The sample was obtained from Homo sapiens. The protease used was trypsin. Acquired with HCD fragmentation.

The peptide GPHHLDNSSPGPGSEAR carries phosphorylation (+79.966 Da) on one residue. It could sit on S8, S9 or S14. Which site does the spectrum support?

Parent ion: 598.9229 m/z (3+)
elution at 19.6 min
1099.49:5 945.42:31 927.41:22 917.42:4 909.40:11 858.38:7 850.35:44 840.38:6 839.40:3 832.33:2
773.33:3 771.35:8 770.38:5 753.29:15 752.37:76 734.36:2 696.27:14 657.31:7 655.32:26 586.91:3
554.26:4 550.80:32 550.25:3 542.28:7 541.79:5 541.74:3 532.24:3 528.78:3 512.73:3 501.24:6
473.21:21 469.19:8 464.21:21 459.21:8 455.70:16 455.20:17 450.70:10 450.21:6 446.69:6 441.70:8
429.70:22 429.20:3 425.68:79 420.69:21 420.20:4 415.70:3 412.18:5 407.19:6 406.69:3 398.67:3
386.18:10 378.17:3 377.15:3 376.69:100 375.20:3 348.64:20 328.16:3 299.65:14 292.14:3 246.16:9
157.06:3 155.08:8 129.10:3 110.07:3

S14 carries the modification: GPHHLDNSSPGPGS[Phospho]EAR. It is S14, and not S9, that fits y8²⁺ at 425.68, y8 at 850.35 and b9 at 945.42. The assignment to S14 agrees with y8²⁺ at 425.68, y8 at 850.35 and b9 at 945.42, while the assignment to S8 does not.

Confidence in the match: very strong
What each peak is: 246.16 [y2] | 375.20 [y3] | 696.27 [y6] | 348.64 [y6²⁺] | 753.29 [y7] | 377.15 [y7²⁺] | 850.35 [y8] | 425.68 [y8²⁺] | 469.19 [y9²⁺] | 155.08 [b2] | 292.14 [b3] | 429.20 [b4] | 542.28 [b5] | 657.31 [b6] | 771.35 [b7] | 386.18 [b7²⁺] | 858.38 [b8] | 429.70 [b8²⁺] | 945.42 [b9] | 473.21 [b9²⁺] | 1099.49 [b11] | 550.25 [b11²⁺] | 501.24 [y5-H3PO4] | 299.65 [y6-H3PO4²⁺] | 655.32 [y7-H3PO4] | 328.16 [y7-H3PO4²⁺] | 752.37 [y8-H3PO4] | 832.33 [y8-H2O] | 376.69 [y8-H3PO4²⁺] | 839.40 [y9-H3PO4] | 420.20 [y9-H3PO4²⁺] | 840.38 [b8-H2O] | 420.69 [b8-H2O²⁺] | 927.41 [b9-H2O] | 464.21 [b9-H2O²⁺] | 512.73 [b10-H2O²⁺] | 541.74 [b11-NH3²⁺] | 917.42 [a9] | 110.07 [imm H]